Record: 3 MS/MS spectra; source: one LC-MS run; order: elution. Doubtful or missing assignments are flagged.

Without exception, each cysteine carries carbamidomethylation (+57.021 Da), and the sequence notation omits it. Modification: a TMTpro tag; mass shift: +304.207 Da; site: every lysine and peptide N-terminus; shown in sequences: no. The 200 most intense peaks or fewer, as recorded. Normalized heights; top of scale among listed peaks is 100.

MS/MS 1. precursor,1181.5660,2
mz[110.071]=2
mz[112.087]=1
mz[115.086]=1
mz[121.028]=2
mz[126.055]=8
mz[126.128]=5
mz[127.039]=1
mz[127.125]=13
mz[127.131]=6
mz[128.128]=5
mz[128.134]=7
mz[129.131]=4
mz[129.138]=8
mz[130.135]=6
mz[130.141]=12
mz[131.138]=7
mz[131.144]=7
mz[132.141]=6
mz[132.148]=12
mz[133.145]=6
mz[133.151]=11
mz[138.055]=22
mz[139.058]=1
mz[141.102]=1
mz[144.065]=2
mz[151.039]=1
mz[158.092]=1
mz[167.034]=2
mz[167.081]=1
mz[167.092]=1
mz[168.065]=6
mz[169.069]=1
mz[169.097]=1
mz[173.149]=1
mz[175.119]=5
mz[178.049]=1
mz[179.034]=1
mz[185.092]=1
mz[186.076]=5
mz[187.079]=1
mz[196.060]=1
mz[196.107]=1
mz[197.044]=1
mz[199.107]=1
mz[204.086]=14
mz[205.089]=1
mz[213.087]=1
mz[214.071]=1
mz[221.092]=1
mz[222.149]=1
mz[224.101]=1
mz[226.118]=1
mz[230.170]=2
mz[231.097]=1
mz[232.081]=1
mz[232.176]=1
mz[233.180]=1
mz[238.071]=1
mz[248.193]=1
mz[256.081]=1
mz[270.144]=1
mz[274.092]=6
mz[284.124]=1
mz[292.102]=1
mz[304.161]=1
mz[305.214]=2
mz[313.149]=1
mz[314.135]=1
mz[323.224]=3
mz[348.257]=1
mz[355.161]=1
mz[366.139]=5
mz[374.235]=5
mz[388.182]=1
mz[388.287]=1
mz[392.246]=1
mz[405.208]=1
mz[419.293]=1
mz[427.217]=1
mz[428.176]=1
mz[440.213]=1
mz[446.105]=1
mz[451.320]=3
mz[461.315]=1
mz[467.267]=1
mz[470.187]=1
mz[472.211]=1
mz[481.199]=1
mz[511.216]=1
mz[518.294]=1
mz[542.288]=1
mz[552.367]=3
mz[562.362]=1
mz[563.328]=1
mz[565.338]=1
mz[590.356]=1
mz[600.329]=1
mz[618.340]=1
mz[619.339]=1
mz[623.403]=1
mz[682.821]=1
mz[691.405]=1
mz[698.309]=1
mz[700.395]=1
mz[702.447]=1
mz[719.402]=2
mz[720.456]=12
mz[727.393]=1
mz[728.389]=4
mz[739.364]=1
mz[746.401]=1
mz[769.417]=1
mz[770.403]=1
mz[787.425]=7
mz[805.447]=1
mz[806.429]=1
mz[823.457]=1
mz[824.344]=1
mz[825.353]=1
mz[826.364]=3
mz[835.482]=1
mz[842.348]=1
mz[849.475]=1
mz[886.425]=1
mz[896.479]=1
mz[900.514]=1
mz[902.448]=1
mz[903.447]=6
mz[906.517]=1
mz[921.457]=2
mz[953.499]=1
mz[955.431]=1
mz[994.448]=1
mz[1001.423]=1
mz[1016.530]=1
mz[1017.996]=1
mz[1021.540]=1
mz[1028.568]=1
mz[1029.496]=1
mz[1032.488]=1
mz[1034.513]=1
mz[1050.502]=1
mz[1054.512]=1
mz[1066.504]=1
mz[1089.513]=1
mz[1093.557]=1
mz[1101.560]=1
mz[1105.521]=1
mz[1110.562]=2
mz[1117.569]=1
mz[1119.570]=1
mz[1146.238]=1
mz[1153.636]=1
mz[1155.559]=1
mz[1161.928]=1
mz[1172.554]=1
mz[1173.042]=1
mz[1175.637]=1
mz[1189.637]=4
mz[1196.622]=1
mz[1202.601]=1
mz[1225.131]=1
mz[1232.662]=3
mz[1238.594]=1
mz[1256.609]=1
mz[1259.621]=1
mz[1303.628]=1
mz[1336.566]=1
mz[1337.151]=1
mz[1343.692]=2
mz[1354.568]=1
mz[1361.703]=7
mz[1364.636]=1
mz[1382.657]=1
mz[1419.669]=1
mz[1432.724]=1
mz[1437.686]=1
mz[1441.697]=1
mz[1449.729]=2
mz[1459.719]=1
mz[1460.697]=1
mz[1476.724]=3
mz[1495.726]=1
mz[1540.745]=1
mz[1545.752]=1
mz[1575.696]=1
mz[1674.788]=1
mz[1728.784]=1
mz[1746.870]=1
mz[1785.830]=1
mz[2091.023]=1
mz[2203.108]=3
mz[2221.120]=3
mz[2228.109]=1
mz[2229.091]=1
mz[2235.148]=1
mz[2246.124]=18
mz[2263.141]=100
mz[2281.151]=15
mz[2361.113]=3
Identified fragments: 175.12 = y1 | 304.16 = y2 | 405.21 = y3 | 518.29 = y4 | 619.34 = y5 | 787.43 = y7 | 900.51 = y8 | 1028.57 = y9 | 1175.64 = y10 | 1232.66 = y11 | 1361.70 = y12 | 1476.72 = y13 | 461.32 = b1 | 590.36 = b2 | 719.40 = b3 | 1001.42 = b5 | 1575.70 = b10 | 158.09 = y1-NH3 | 388.18 = y3-NH3 | 769.42 = y7-H2O | 770.40 = y7-NH3 | 1343.69 = y12-H2O | 1545.75 = y14-H3PO4 | 1674.79 = y15-H3PO4 | 903.45 = b5-H3PO4 | 1032.49 = b6-H3PO4 | 1089.51 = b7-H3PO4 | 1364.64 = b9-H3PO4 | 682.82 = b9-H3PO4^2 | 739.36 = b10-H3PO4^2 | 1746.87 = b13-H3PO4 | 562.36 = a2 | 691.41 = a3 | 1172.55 = parent-H2O^2 | 1173.04 = parent-NH3^2 | 112.09 = immonium R-NH3 | 305.21 = cleaved tag | 126.13 = tag reporter | 127.13 = tag reporter | 127.13 = tag reporter | 128.13 = tag reporter | 128.13 = tag reporter | 129.13 = tag reporter | 129.14 = tag reporter | 130.14 = tag reporter | 130.14 = tag reporter | 131.14 = tag reporter | 131.14 = tag reporter | 132.14 = tag reporter | 132.15 = tag reporter | 133.15 = tag reporter | 133.15 = tag reporter
Shortlist: {"REES(+79.97)DEGFQIPATITER": "probable"}
Theoretical neutral mass: 2361.1174 Da; Error: +0.0 ppm; Share of listed intensity explained: 34%

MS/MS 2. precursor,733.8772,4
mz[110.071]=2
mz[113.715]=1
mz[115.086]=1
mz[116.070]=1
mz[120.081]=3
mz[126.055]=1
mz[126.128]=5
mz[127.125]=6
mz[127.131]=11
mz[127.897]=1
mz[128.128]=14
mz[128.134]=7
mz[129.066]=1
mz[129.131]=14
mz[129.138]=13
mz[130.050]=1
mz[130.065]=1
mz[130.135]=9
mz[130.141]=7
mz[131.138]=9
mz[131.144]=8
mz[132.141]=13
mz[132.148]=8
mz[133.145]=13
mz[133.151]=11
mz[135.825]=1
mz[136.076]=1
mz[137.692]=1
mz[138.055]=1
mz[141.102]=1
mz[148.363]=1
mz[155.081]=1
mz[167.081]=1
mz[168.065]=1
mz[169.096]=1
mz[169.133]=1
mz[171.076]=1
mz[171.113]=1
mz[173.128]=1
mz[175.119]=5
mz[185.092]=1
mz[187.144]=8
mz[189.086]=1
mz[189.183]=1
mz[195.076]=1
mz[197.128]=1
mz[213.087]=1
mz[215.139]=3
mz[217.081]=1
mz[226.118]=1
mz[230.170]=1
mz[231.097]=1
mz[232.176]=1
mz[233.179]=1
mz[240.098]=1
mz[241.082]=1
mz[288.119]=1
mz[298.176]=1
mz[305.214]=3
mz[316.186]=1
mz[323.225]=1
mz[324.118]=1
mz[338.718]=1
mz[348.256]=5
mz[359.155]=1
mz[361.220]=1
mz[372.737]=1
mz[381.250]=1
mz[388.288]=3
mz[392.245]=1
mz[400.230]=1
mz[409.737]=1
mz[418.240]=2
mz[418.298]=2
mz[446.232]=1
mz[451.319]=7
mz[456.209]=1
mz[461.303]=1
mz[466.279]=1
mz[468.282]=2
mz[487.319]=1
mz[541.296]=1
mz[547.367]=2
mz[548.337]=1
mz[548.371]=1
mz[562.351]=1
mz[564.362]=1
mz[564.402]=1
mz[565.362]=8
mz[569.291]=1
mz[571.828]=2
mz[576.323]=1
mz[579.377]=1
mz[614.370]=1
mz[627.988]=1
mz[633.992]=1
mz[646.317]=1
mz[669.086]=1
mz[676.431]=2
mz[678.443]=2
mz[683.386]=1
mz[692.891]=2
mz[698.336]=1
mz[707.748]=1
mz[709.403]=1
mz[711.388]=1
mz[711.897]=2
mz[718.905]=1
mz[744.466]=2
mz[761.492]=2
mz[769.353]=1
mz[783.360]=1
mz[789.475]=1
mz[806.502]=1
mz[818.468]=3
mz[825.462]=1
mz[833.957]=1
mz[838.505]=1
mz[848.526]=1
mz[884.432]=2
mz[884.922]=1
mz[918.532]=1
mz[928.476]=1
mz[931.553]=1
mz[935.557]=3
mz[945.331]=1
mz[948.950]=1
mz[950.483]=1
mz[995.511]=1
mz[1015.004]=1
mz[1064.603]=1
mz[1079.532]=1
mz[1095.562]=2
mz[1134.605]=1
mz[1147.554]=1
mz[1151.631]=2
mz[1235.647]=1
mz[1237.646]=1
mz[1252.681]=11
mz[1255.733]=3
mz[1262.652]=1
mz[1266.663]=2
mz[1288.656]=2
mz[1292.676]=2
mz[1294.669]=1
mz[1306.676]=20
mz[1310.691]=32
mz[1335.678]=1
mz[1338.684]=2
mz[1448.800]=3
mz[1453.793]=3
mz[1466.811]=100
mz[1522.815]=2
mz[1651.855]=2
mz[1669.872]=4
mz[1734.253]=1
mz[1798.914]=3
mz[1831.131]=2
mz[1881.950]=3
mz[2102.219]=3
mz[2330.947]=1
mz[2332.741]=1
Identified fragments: 451.32 = y1 | 565.36 = y2 | 678.44 = y3 | 806.50 = y4 | 935.56 = y5 | 468.28 = y5^2 | 1294.67 = y8 | 418.30 = b1 | 818.47 = b4 | 409.74 = b4^2 | 931.55 = b5 | 466.28 = b5^2 | 571.83 = b7^2 | 1255.73 = b8 | 692.89 = b9^2 | 884.43 = b12^2 | 948.95 = b13^2 | 548.34 = y2-NH3 | 789.48 = y4-NH3 | 1453.79 = b10-H3PO4 | 1669.87 = b12-H3PO4 | 1798.91 = b13-H3PO4 | 950.48 = b14-H3PO4^2 | 1015.00 = b15-H3PO4^2 | 305.21 = cleaved tag | 126.13 = tag reporter | 127.13 = tag reporter | 127.13 = tag reporter | 128.13 = tag reporter | 128.13 = tag reporter | 129.13 = tag reporter | 129.14 = tag reporter | 130.14 = tag reporter | 130.14 = tag reporter | 131.14 = tag reporter | 131.14 = tag reporter | 132.14 = tag reporter | 132.15 = tag reporter | 133.15 = tag reporter | 133.15 = tag reporter
Shortlist: {"IREDLPNLES(+79.97)SEETEQINK": "favoured", "IREDLPNLESS(+79.97)EETEQINK": "outside chance"}

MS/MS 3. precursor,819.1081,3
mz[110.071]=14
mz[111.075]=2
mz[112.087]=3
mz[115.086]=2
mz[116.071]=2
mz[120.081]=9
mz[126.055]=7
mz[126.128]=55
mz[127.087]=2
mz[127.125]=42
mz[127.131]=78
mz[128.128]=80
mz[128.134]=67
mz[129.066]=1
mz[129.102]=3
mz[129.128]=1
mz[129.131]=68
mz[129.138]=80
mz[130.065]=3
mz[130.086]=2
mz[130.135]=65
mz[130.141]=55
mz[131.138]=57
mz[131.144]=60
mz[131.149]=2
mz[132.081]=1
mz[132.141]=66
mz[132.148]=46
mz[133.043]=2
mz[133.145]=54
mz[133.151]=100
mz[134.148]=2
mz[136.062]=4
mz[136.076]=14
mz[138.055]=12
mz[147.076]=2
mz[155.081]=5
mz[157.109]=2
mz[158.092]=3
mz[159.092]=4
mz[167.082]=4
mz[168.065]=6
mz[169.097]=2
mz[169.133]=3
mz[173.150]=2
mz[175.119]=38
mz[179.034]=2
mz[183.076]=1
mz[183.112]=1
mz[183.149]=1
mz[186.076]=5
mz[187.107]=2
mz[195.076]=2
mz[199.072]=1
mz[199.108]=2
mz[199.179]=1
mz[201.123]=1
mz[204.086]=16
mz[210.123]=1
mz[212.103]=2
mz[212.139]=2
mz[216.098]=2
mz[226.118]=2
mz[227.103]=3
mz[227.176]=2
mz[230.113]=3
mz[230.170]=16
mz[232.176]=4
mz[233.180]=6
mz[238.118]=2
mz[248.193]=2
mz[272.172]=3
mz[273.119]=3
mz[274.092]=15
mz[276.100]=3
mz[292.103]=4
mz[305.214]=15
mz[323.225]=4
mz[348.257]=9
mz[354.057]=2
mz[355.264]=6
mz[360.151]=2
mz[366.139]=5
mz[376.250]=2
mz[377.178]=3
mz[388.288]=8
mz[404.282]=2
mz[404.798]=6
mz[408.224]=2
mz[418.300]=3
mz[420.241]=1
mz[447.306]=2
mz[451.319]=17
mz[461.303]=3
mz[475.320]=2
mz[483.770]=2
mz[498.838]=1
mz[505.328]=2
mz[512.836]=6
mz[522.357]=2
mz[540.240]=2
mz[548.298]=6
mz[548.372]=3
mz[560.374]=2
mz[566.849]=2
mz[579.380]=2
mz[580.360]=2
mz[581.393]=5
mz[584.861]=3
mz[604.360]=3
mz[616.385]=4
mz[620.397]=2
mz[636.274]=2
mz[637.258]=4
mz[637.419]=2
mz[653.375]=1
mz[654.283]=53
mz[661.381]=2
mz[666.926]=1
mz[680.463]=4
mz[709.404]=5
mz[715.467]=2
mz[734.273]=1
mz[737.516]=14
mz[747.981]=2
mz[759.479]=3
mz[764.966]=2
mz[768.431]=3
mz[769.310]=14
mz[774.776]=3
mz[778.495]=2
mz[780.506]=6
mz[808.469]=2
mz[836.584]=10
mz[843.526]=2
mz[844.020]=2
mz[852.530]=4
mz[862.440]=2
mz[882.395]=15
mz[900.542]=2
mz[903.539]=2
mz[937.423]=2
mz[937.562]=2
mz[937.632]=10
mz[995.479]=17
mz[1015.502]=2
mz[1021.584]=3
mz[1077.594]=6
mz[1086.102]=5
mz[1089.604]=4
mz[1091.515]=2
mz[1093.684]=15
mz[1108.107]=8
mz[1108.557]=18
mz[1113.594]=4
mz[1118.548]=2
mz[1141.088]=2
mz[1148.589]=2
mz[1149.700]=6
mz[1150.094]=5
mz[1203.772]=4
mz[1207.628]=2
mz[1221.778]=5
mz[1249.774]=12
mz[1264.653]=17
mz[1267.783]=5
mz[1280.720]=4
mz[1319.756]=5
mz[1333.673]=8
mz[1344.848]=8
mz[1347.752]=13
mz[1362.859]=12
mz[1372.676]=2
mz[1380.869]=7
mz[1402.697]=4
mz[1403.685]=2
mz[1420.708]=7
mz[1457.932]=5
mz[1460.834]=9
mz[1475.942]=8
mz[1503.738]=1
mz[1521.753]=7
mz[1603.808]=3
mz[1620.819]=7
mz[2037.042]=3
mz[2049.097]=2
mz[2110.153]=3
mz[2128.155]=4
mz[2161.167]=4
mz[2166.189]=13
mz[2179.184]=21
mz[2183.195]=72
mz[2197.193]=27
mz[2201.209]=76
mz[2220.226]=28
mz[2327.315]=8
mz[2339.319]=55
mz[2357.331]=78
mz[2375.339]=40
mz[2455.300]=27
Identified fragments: 175.12 = y1 | 377.18 = y3 | 540.24 = y4 | 654.28 = y5 | 769.31 = y6 | 882.40 = y7 | 995.48 = y8 | 1108.56 = y9 | 1207.63 = y10 | 1264.65 = y11 | 737.52 = b1 | 836.58 = b2 | 937.63 = b3 | 512.84 = b4^2 | 1347.75 = b7 | 1460.83 = b8 | 157.11 = y1-H2O | 158.09 = y1-NH3 | 273.12 = y2-NH3 | 360.15 = y3-NH3 | 636.27 = y5-H2O | 637.26 = y5-NH3 | 1333.67 = y12-H3PO4 | 1420.71 = y13-H3PO4 | 1521.75 = y14-H3PO4 | 1620.82 = y15-H3PO4 | 1093.68 = b5-H3PO4 | 1249.77 = b7-H3PO4 | 1362.86 = b8-H3PO4 | 1475.94 = b9-H3PO4 | 852.53 = b11-H3PO4^2 | 1319.76 = a7 | 2455.30 = parent | 112.09 = immonium R-NH3 | 136.08 = immonium Y | 305.21 = cleaved tag | 126.13 = tag reporter | 127.13 = tag reporter | 127.13 = tag reporter | 128.13 = tag reporter | 128.13 = tag reporter | 129.13 = tag reporter | 129.13 = tag reporter | 129.14 = tag reporter | 130.14 = tag reporter | 130.14 = tag reporter | 131.14 = tag reporter | 131.14 = tag reporter | 131.15 = tag reporter | 132.14 = tag reporter | 132.15 = tag reporter | 133.15 = tag reporter | 133.15 = tag reporter | 134.15 = tag reporter
Shortlist: {"KVTSS(+79.97)GVLLLDNYSDR": "secure"}
Theoretical neutral mass: 2454.3017 Da; Error: +0.3 ppm; Share of listed intensity explained: 60%

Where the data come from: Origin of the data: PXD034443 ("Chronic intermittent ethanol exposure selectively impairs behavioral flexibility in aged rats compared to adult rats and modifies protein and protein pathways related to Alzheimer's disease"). The sample under study is from Rattus norvegicus. Conditions of this sample: material: hippocampus; time: aged (70 weeks old at start); extract: phosphopeptide enrichment; tmt mix: ethanol gavage and water gavage rats; fraction: 4. Digestion of the proteins employed trypsin. Recorded on Q Exactive HF.